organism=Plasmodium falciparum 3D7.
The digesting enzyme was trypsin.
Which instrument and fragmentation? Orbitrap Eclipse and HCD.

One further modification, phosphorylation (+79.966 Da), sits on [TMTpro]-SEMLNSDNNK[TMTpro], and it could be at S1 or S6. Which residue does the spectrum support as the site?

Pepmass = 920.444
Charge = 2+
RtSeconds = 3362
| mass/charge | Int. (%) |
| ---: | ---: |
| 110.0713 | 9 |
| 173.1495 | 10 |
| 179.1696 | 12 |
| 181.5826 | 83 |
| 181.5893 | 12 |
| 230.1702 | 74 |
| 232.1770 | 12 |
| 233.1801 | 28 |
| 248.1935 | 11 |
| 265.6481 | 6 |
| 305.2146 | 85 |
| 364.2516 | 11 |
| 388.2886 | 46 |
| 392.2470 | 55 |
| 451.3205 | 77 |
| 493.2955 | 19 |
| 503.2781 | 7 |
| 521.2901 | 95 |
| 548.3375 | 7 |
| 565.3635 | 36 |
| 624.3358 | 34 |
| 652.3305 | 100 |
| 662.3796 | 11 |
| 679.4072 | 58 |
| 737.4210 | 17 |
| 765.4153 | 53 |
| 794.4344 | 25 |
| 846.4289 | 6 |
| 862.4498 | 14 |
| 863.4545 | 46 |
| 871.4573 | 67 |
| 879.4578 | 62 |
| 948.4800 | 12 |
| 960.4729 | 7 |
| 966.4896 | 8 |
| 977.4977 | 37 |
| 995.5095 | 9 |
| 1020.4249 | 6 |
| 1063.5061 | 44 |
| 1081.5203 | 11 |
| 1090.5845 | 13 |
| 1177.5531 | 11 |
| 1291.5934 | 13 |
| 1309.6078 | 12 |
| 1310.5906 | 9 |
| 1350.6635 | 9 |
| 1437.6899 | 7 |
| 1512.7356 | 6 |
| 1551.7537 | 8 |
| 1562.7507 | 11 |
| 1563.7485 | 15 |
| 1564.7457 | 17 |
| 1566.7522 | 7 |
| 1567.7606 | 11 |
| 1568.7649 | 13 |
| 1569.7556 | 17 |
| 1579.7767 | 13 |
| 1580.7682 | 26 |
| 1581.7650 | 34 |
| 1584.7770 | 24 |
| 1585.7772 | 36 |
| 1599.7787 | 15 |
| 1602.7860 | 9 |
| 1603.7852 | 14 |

Ion evidence (b2 at 521.2901, b3 at 652.3305 and b5 at 879.4578) fits S6, not S1. The peptide is [TMTpro]-SEMLNS[Phospho]DNNK[TMTpro], with the modification on S6.

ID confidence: secure
Assignments: 305.2146 intact tag, 364.2516 a1, 392.2470 b1, 451.3205 y1, 493.2955 a2, 503.2781 b2-H2O, 521.2901 b2, 548.3375 y2-NH3, 565.3635 y2, 624.3358 a3, 652.3305 b3, 662.3796 y3-NH3, 679.4072 y3, 737.4210 a4, 765.4153 b4, 794.4344 y4, 863.4545 y5-H3PO4, 871.4573 precursor-H3PO4^2, 879.4578 b5, 948.4800 b6-H3PO4, 977.4977 y6-H3PO4, 1063.5061 b7-H3PO4, 1090.5845 y7-H3PO4, 1177.5531 b8-H3PO4, 1291.5934 b9-H3PO4, 1350.6635 y9-H3PO4